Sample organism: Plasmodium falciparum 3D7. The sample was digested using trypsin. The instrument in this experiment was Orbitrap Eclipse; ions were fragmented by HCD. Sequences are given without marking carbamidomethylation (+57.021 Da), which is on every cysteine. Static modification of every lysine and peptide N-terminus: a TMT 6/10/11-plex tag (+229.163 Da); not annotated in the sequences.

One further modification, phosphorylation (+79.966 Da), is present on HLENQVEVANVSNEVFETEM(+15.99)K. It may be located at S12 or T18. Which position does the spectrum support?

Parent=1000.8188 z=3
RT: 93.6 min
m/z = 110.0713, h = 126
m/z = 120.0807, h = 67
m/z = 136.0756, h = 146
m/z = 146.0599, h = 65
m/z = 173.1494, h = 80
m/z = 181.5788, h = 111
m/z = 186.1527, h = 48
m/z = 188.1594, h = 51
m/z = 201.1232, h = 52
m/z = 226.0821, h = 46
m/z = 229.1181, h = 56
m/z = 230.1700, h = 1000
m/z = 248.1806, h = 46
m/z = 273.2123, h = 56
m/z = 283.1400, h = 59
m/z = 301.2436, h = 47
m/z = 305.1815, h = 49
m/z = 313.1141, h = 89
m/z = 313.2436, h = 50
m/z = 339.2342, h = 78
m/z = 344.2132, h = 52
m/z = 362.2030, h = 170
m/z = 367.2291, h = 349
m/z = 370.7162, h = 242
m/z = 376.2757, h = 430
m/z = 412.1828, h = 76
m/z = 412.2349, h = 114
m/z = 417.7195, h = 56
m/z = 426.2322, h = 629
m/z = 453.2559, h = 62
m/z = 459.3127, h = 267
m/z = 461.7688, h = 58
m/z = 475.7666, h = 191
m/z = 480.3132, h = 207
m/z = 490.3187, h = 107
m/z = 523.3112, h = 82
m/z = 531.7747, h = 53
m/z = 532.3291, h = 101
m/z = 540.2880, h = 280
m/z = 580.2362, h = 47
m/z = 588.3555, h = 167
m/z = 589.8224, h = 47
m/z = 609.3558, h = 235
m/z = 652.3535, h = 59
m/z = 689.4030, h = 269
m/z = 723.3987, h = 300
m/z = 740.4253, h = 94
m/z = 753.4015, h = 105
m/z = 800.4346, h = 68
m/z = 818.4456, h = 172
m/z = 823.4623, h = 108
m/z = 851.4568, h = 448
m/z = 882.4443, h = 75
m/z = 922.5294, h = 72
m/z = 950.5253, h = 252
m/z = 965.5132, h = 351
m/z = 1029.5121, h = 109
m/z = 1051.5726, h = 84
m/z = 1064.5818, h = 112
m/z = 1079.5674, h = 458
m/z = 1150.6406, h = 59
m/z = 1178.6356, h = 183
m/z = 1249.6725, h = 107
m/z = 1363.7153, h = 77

For y4 at 753.4015, y5 at 882.4443 and y6 at 1029.5121, S12 gives a match and placement on T18 gives none. It is on S12, making the peptide HLENQVEVANVS(+79.97)NEVFETEM(+15.99)K.

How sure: 99%
Fragment annotation: 230.1700 [intact tag], 426.2322 [b5^2+], 1079.5674 [b7], 851.4568 [b5], 376.2757 [y1], 965.5132 [y6-64], 367.2291 [b1], 723.3987 [b4], 540.2880 [b7^2+], 689.4030 [y4-64], 459.3127 [y2-64], 950.5253 [b6], 609.3558 [b3], 480.3132 [b2], 475.7666 [b6^2+], 1178.6356 [b8], 818.4456 [y5-64], 362.2030 [b4^2+], 588.3555 [y3-64], 110.0713 [H immonium], 1064.5818 [y7-64], 1029.5121 [y6], 823.4623 [a5], 1249.6725 [b9], 753.4015 [y4], 1051.5726 [a7], 523.3112 [y2], 339.2342 [a1], 1363.7153 [b10], 882.4443 [y5], 922.5294 [a6], 120.0807 [F immonium], 1150.6406 [a8], 652.3535 [y3], 417.7195 [b5-17^2+], 229.1181 [internal VE], 531.7747 [b7-17^2+], 201.1232 [internal VE-28], 305.1815 [b3^2+], 589.8224 [b8^2+]